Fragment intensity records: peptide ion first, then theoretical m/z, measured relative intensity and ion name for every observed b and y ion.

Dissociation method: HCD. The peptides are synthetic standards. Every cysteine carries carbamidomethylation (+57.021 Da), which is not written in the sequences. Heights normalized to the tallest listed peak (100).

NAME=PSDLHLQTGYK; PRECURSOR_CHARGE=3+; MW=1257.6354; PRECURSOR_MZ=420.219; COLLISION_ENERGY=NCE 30
#mass/charge;I(rel) %;annotation
147.113;65;y1
185.092;11;b2
275.635;38;b5++
300.119;34;b3
310.176;21;y2
332.177;7;b6++
367.198;26;y3
396.206;9;b7++
413.203;17;b4
423.727;78;y7++
446.730;6;b8++
468.245;50;y4
475.241;13;b9++
480.269;49;y8++
537.783;26;y9++
550.262;35;b5
581.299;100;y10++
596.304;44;y5
663.346;15;b6
709.388;80;y6
846.447;35;y7
949.474;11;b9

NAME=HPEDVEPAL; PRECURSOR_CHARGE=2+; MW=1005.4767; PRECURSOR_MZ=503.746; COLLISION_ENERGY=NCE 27
#mass/charge;I(rel) %;annotation
132.102;19;y1
203.139;3;y2
235.119;9;b2
300.192;47;y3
354.153;5;b6++
402.680;10;b7++
479.188;3;b4
578.257;11;b5
707.299;100;b6
804.352;3;b7
875.389;27;b8

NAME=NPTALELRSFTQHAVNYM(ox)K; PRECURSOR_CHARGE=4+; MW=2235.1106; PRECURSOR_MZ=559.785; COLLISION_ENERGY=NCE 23
#mass/charge;I(rel) %;annotation
212.103;29;b2
499.260;7;b13+++
499.914;14;y12+++
522.939;7;b14+++
537.608;71;y13+++
580.623;79;y14+++
618.317;79;y15+++
641.996;79;y16+++
670.323;29;y5
671.316;14;y11++
675.679;100;y17+++
708.030;29;y18+++
741.360;14;y6

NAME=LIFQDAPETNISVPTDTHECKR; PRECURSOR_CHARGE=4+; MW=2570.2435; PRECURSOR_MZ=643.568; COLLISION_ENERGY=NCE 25
#mass/charge;I(rel) %;annotation
175.119;2;y1
227.175;10;b2
374.244;2;b3
381.845;5;y9+++
415.701;3;y6++
463.245;1;y3
473.214;1;y7++
502.302;2;b4
553.270;1;y14+++
572.264;100;y9++
592.287;1;y4
617.329;4;b5
621.798;19;y10++
628.635;7;y16+++
652.314;2;y17+++
665.314;79;y11++
688.366;17;b6
721.856;12;y12++
729.346;1;y5
778.878;11;y13++
829.402;4;y14++
830.394;4;y6
914.462;7;b8
942.449;4;y16++
1015.509;2;b9
1035.481;2;y18++
1046.468;1;y8
1129.552;11;b10
1143.521;7;y9

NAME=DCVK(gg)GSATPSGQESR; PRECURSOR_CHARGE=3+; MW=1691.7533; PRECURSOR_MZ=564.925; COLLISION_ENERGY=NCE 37
#mass/charge;I(rel) %;annotation
175.119;6;y1
262.151;15;y2
276.065;30;b2
375.133;4;b3
380.683;28;y7++
391.194;5;y3
431.207;2;y8++
519.252;3;y4
576.274;28;y5
617.271;2;b4
663.306;66;y6
674.293;4;b5
760.358;100;y7
832.362;2;b7
861.406;5;y8
932.443;2;y9
933.409;3;b8
1076.497;5;y11

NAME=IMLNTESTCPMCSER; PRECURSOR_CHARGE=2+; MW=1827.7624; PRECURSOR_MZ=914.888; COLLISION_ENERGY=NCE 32
#mass/charge;I(rel) %;annotation
175.119;15;y1
245.132;68;b2
304.162;6;y2
358.216;10;b3
391.194;11;y3
472.259;6;b4
551.224;15;y4
573.307;5;b5
682.265;6;y5
702.349;3;b6
779.317;100;y6
939.348;51;y7
1040.396;42;y8
1127.428;93;y9
1256.470;48;y10
1357.518;29;y11
1471.561;23;y12
1584.645;8;y13

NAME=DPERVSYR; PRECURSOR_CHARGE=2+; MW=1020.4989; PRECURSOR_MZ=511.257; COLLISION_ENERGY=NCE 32
#mass/charge;I(rel) %;annotation
175.119;2;y1
340.696;3;y5++
453.743;100;y7++
524.283;1;y4

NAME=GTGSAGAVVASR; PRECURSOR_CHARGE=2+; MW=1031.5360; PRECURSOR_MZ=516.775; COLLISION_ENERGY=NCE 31
#mass/charge;I(rel) %;annotation
159.076;17;b2
175.119;3;y1
216.098;3;b3
262.151;6;y2
303.130;8;b4
333.188;18;y3
365.714;2;y8++
374.167;5;b5
431.188;2;b6
432.257;38;y4
488.265;2;y11++
502.226;2;b7
531.325;41;y5
602.362;20;y6
659.383;100;y7
730.421;42;y8
817.453;15;y9
874.474;35;y10